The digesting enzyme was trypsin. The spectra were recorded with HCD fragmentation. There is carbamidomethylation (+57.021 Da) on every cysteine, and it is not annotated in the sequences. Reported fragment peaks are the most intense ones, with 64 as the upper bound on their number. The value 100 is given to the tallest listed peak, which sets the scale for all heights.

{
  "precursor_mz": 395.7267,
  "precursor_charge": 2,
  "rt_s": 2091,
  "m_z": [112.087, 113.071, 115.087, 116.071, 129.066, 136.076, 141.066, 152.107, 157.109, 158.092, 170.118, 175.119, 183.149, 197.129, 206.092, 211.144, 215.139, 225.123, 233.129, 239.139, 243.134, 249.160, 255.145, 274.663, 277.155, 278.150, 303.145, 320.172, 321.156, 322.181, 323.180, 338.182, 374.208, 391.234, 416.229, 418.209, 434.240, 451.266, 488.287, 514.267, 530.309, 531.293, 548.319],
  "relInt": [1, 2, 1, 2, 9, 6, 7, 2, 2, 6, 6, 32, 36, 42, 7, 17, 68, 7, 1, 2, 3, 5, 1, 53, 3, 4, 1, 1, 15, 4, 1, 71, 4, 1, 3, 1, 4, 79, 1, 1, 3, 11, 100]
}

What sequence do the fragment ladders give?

Precursor record: m/z 395.7267 | charge 2+ | neutral mass 789.439 Da.

For the y series, read from the C-terminus and start from water plus a proton (19.018):
y1 175.119: +156.101 = R
y2 338.182: +163.063 = Y
y3 451.266: +113.084 = L/I
y4 548.319: +97.053 = P
From the last y ion to the intact peptide (MH+): 242.13 = a gap that may be E + L/I, or K + N (this step gives no order)

Result: (242.13 Da)PLYR, incomplete where a mass is shown. Mass does not tell L from I, so L stands for either.

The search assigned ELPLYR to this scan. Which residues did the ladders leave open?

242.13 = EL (calculated 242.127)
Whole peptide: calculated 789.438 Da, measured 789.439.

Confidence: probable
Peak labels: 548.319: y4, 451.266: y3, 338.182: y2, 215.139: a2, 274.663: y4 2+, 183.149: int LP-CO, 175.119: y1, 211.144: int LP, 321.156: y2-NH3, 531.293: y4-NH3, 225.123: b2-H2O, 136.076: immonium Y, 158.092: y1-NH3, 249.160: int LY-CO, 434.240: y3-NH3, 374.208: int PLY, 243.134: b2, 530.309: y4-H2O, 277.155: int LY, 157.109: y1-H2O, 320.172: y2-H2O, 112.087: immonium R-NH3